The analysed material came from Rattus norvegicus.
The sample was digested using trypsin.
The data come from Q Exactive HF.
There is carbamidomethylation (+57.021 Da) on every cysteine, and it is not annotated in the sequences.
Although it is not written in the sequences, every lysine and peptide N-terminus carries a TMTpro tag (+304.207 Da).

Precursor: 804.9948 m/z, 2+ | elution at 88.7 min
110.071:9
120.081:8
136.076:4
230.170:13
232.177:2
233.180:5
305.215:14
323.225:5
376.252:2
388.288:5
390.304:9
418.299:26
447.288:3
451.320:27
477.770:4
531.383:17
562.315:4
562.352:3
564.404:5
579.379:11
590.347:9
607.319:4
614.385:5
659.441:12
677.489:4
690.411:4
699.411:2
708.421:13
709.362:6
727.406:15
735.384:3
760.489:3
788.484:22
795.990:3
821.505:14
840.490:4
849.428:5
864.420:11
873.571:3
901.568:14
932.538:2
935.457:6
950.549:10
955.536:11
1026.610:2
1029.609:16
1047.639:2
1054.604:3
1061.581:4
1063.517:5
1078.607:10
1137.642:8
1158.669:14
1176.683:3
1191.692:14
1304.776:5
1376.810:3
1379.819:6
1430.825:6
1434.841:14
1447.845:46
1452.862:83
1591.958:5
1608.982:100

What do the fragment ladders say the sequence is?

The precursor's neutral mass is 1607.975 Da, given m/z 804.9948 and charge 2+.

y ladder, starting at 19.018 for water plus a proton, read from the C-terminus:
y1 451.320: +432.302 = K(+304.21)
y2 579.379: +128.059 = Q
y3 708.421: +129.042 = E
y4 821.505: +113.084 = L/I
y5 950.549: +129.044 = E
y6 1078.607: +128.058 = Q
y7 1191.692: +113.085 = L/I
How far from the last y ion to MH+? 417.29 = L/I with the terminal +304.21

b ladder as read from the N-terminus, with a proton (1.007) as the base:
b1 418.299: +417.292 = L/I with the terminal +304.21
b2 531.383: +113.084 = L/I
b3 659.441: +128.058 = Q
b4 788.484: +129.043 = E
b5 901.568: +113.084 = L/I
b7 1158.669: +257.101 = tentatively A + W, or C(+57.02) + P, or E + Q, order unknown
Step from the final b ion to the whole peptide (MH+ - H2O): 432.30 = K(+304.21)

With a calculated mass of 1607.974 Da, LLQELEQK is the matched peptide. Telling L from I takes more than these masses.

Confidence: 0.99
Fragment matches: tag ion (305.215); a1 (390.304); b1 (418.299); y1 (451.320); b2 (531.383); y2-NH3 (562.352); y2 (579.379); b3 (659.441); y3-H2O (690.411); y3 (708.421); a4 (760.489); b4 (788.484); precursor-H2O++ (795.990); y4 (821.505); a5 (873.571); b5 (901.568); y5-H2O (932.538); y5 (950.549); y6-NH3 (1061.581); y6 (1078.607); b7 (1158.669); y7 (1191.692); precursor (1608.982)